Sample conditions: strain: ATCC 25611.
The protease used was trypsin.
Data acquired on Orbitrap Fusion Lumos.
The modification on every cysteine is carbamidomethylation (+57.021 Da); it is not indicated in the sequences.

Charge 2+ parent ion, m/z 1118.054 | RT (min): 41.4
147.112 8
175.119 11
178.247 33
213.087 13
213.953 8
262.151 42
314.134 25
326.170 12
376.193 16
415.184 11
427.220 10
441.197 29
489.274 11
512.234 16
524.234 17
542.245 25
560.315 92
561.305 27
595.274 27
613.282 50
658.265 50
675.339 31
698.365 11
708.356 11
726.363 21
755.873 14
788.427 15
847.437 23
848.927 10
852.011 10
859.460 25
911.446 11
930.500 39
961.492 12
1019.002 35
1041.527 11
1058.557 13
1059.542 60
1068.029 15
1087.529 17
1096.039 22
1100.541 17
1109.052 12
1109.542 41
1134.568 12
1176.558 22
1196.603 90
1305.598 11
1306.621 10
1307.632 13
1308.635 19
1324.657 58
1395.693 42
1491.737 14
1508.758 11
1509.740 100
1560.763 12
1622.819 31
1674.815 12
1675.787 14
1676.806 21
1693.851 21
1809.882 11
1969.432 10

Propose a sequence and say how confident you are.
TPDLDAINAQHQ(deam)AALDALNSR - 99%

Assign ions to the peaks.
[(1509.740, "y14"), (560.315, "y5"), (1196.603, "y11"), (1059.542, "y10"), (1324.657, "y12"), (613.282, "b6"), (262.151, "y2"), (1395.693, "y13"), (1109.542, "p-NH3^2+"), (930.500, "y9"), (1019.002, "y19^2+"), (1622.819, "y15"), (675.339, "y6"), (441.197, "int(PDLD)"), (595.274, "b6-H2O"), (542.245, "b5"), (859.460, "y8"), (314.134, "b3"), (847.437, "y16^2+"), (1176.558, "b11"), (726.363, "b7"), (1693.851, "y16"), (1308.635, "y12-NH3 isotope"), (524.234, "b5-H2O"), (512.234, "int(PDLDA)"), (376.193, "y3"), (788.427, "y7"), (1675.787, "b16"), (1491.737, "y14-H2O"), (213.087, "int(PD)"), (1307.632, "y12-NH3"), (961.492, "y18^2+"), (1109.052, "p-H2O^2+"), (326.170, "int(PDL)"), (1560.763, "b15"), (175.119, "y1"), (708.356, "b7-H2O"), (489.274, "y4"), (1305.598, "b12"), (1041.527, "y10-H2O"), (415.184, "int(DLDA)"), (911.446, "b9"), (427.220, "b4")]

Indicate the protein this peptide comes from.
Major outer membrane protein OmpA (PI172_0587, A0AAD1F6L6), residues 236 to 256 (other genes whose proteins hold it: 12).

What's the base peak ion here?
m/z 1509.740 represents y14, namely the last 14 residues (NAQHQAALDALNSR), charge 1+.